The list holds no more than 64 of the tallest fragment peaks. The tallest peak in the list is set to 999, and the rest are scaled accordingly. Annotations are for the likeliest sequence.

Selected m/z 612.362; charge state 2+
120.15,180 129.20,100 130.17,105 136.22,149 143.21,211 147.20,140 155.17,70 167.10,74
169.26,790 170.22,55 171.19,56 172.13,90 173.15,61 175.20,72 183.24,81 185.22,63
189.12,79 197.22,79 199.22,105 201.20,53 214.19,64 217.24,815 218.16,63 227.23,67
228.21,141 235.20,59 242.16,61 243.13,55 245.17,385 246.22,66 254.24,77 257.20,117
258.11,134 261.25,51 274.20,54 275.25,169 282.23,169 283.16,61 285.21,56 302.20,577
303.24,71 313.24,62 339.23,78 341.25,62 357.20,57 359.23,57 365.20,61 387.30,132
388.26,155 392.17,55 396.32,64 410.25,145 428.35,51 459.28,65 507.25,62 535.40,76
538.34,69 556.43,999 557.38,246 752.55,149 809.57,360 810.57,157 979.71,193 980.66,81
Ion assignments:
- 129.20: y1-H2O
- 130.17: y1-NH3
- 147.20: y1
- 217.24: a2
- 227.23: b2-H2O
- 228.21: b2-NH3
- 245.17: b2
- 257.20: y2-H2O
- 274.20: a3
- 275.25: y2
- 302.20: b3
- 387.30: a4
- 388.26: y3
- 459.28: y4
- 538.34: y5-H2O
- 556.43: y5
- 557.38: y5 isotope
- 752.55: y7
- 809.57: y8
- 810.57: y8 isotope
- 979.71: y10
- 980.66: y10 isotope
Potential peptides:
* IMGIGPVPAIQK, 0.99
PTMs: none | Monoisotopic mass: 1222.7108 Da | Bonds covered: 9 of 11 | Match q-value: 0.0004 | Protein: 3-ketoacyl-CoA thiolase, mitochondrial (408291, A0A7M7R2I6) | Protein positions: 293-304 | Taxon: Apis mellifera | Specificity: one end was not made by the enzyme

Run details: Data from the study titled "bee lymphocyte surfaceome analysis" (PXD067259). Source organism: Apis mellifera. Experimental condition: material: hemocytes; extract: cell-surface tryptic shaving peptides. Proteins were subjected to digestion with trypsin. Instrument: Orbitrap Exploris 240 (fragmentation by HCD). Fragments were measured at unit resolution, so match them within 0.5 m/z.